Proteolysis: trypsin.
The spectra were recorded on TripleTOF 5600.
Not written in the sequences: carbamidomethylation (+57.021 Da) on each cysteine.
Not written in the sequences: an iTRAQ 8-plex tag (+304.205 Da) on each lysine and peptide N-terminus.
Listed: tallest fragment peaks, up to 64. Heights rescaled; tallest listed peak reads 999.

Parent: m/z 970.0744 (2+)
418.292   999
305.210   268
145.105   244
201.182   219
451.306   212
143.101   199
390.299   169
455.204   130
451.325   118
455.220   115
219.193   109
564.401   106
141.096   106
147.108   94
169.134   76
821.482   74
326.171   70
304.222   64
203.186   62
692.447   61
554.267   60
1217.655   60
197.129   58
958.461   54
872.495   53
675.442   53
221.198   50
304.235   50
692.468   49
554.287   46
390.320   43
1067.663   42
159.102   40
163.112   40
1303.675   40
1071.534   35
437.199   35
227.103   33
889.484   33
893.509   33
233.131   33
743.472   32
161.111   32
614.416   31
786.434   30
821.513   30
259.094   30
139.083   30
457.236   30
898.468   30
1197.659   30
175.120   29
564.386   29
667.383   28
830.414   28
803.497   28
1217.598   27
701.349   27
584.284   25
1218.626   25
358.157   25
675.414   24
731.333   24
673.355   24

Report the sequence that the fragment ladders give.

For the precursor at m/z 970.0744 in charge state 2+, the neutral mass is 1938.134 Da.

y-ion ladder, read starting at the C-terminus, from H2O plus a proton (19.018):
y1 451.325: +432.307 = K(+304.21)
y2 564.401: +113.076 = L/I
y3 692.468: +128.067 = Q
y4 821.513: +129.045 = E
Final y -> MH+: 1117.63 = a gap of unknown composition

The b ions, taken from the N-terminus, build up from a proton (1.007):
b1 418.292: +417.285 = L/I with the terminal +304.21
b3 614.416: +196.124 = possibly P + V (order not shown)
b4 743.472: +129.056 = E
b5 872.495: +129.023 = E

From b 872.495, y 821.513 and the neutral mass: 246.14 = possibly F + V (order not shown)

These steps get as far as L(196.124 Da)EE(246.14 Da)EQLK, leaving the gaps open. Any L could be I.

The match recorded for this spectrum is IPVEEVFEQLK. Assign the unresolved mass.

The gap of 196.124 is PV, calculated 196.121.
The gap of 246.14 is VF, calculated 246.137.
Whole peptide: calculated 1938.129 Da, measured 1938.134.

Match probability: 99%
Assignments:
internal PVE 326.171
a1 390.299
b1 418.292
y1 451.325
internal PVEEV 554.287
y2 564.401
b3 614.416
y3-NH3 675.442
y3 692.468
internal PVEEVF 701.349
b4 743.472
y4-H2O 803.497
y4 821.513
b5 872.495